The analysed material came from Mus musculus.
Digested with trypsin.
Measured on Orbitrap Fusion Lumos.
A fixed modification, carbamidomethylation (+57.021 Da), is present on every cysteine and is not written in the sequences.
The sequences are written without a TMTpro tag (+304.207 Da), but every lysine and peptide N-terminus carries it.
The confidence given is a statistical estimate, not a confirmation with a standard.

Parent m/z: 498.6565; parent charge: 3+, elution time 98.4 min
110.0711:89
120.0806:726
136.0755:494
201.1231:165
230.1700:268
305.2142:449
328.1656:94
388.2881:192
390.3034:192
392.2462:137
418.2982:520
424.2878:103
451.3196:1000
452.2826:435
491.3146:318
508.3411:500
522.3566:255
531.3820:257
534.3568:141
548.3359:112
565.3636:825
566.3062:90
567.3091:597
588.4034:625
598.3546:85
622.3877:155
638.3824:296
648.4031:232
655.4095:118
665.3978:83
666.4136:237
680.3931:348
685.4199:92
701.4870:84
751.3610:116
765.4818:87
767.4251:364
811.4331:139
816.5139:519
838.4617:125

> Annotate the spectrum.
451.32 [y1 +K] | 565.36 [y2 +N] | 418.30 [b1 +I] | 531.38 [b2 +I] | 588.40 [b3 +G] | 701.49 [b4 +I] | 816.51 [b5 +D] | 548.34 [y2-17] | 390.30 [a1] | 305.21 [whole tag]

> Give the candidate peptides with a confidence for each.
IIGIDINK [99%]

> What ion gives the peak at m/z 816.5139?
The ion b5 accounts for m/z 816.5139: the first 5 residues (IIGID), charge 1+.

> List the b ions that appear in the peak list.
b1, b2, b3, b4 and b5.

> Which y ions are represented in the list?
y1 and y2.